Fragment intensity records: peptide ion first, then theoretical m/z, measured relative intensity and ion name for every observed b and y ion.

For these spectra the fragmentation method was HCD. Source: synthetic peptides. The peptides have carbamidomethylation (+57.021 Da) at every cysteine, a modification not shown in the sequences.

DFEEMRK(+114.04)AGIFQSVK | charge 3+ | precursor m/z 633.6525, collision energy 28
147.113 (3) "y1"
246.181 (1) "y2"
263.103 (17) "b2"
333.213 (4) "y3"
392.145 (6) "b3"
461.272 (2) "y4"
521.188 (3) "b4"
546.314 (1) "y9^2+"
561.256 (3) "b8^2+"
589.767 (2) "b9^2+"
608.340 (12) "y5"
624.365 (8) "y10^2+"
689.885 (22) "y11^2+"
721.424 (4) "y6"
754.406 (45) "y12^2+"
778.446 (22) "y7"
808.329 (2) "b6"
818.927 (100) "y13^2+"
849.483 (5) "y8"
892.462 (2) "y14^2+"
1121.504 (1) "b8"
1178.526 (1) "b9"

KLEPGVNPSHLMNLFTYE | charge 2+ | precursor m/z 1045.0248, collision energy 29
148.060 (4) "y1"
242.186 (12) "b2"
311.124 (31) "y2"
371.229 (65) "b3"
412.171 (12) "y3"
468.282 (3) "b4"
525.303 (3) "b5"
530.283 (15) "b10^2+"
559.240 (16) "y4"
586.825 (18) "b11^2+"
624.372 (22) "b6"
652.345 (15) "b12^2+"
672.324 (5) "y5"
709.366 (66) "b13^2+"
738.414 (27) "b7"
765.909 (100) "b14^2+"
786.367 (3) "y6"
839.443 (95) "b15^2+"
859.914 (4) "y15^2+"
889.967 (65) "b16^2+"
922.499 (7) "b9"
971.498 (39) "b17^2+"
1059.558 (14) "b10"
1167.550 (4) "y9"
1172.642 (16) "b11"
1303.683 (11) "b12"
1351.635 (11) "y11"
1417.726 (5) "b13"
1465.678 (4) "y12"
1530.810 (4) "b14"
1718.821 (3) "y15"

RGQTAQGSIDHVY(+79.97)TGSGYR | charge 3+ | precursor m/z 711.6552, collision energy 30
175.119 (12) "y1"
395.204 (3) "y3"
443.236 (3) "b4"
482.236 (9) "y4"
491.705 (4) "y8^2+"
514.273 (9) "b5"
539.257 (11) "y5"
560.235 (79) "y9^2+"
576.281 (98) "b11^2+"
617.748 (26) "y10^2+"
625.815 (40) "b12^2+"
640.305 (23) "y6"
642.332 (9) "b6"
674.290 (4) "y11^2+"
699.353 (6) "b7"
746.317 (6) "y13^2+"
747.330 (27) "b13^2+"
786.385 (12) "b8"
797.854 (3) "b14^2+"
826.365 (4) "b15^2+"
845.865 (3) "y15^2+"
883.335 (100) "y7"
898.392 (4) "b17^2+"
899.469 (17) "b9"
979.923 (8) "b18^2+"
982.403 (57) "y8"
988.929 (7) "y18^2+"
1014.496 (96) "b10"
1119.462 (12) "y9"
1151.555 (6) "b11"
1234.489 (7) "y10"

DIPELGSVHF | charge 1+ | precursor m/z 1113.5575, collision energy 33
166.086 (8) "y1"
229.118 (6) "b2"
303.145 (100) "y2"
402.214 (11) "y3"
455.214 (11) "b4"
489.246 (8) "y4"
546.267 (24) "y5"
568.298 (6) "b5"
659.351 (16) "y6"
712.351 (5) "b7"
811.420 (7) "b8"
885.446 (39) "y8"
948.479 (10) "b9"
998.531 (7) "y9"

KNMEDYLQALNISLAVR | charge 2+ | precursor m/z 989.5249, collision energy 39
175.119 (100) "y1"
243.145 (14) "b2"
274.187 (9) "y2"
345.224 (13) "y3"
374.186 (12) "b3"
458.309 (8) "y4"
503.228 (10) "b4"
545.341 (27) "y5"
618.255 (12) "b5"
658.425 (8) "y6"
772.468 (27) "y7"
885.552 (31) "y8"
956.589 (44) "y9"
1084.647 (62) "y10"
1197.731 (33) "y11"
1360.795 (23) "y12"
1475.822 (11) "y13"

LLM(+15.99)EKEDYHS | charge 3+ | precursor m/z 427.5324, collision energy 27
106.050 (1) "y1"
227.175 (10) "b2"
243.109 (7) "y2"
406.172 (12) "y3"
454.193 (3) "y7^2+"
521.199 (3) "y4"
527.711 (68) "y8^2+"
584.253 (100) "y9^2+"
650.242 (9) "y5"
778.337 (7) "y6"
907.379 (11) "y7"

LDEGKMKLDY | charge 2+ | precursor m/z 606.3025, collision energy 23
182.081 (13) "y1"
229.118 (31) "b2"
297.108 (26) "y2"
358.161 (12) "b3"
401.710 (4) "b7^2+"
410.192 (6) "y3"
415.182 (3) "b4"
427.726 (3) "y7^2+"
458.252 (5) "b8^2+"
492.247 (77) "y8^2+"
515.766 (100) "b9^2+"
538.287 (7) "y4"
543.277 (6) "b5"
549.760 (46) "y9^2+"
669.328 (13) "y5"
674.318 (6) "b6"
797.423 (3) "y6"
802.413 (12) "b7"
854.444 (17) "y7"
915.497 (14) "b8"
983.487 (14) "y8"
1030.524 (5) "b9"
1098.514 (8) "y9"

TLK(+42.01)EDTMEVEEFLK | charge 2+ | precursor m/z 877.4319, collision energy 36
147.113 (51) "y1"
215.139 (45) "b2"
260.197 (56) "y2"
385.245 (100) "b3"
407.265 (87) "y3"
514.287 (3) "b4"
536.308 (65) "y4"
665.350 (83) "y5"
764.419 (54) "y6"
893.461 (45) "y7"
990.445 (5) "b8"
1024.502 (46) "y8"
1125.550 (46) "y9"
1240.577 (79) "y10"
1369.619 (67) "y11"
1539.725 (20) "y12"

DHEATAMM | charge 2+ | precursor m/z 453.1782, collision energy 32
150.058 (100) "y1"
253.093 (39) "b2"
281.099 (14) "y2"
382.136 (40) "b3"
453.173 (24) "b4"
554.221 (22) "b5"
625.258 (51) "b6"
756.298 (6) "b7"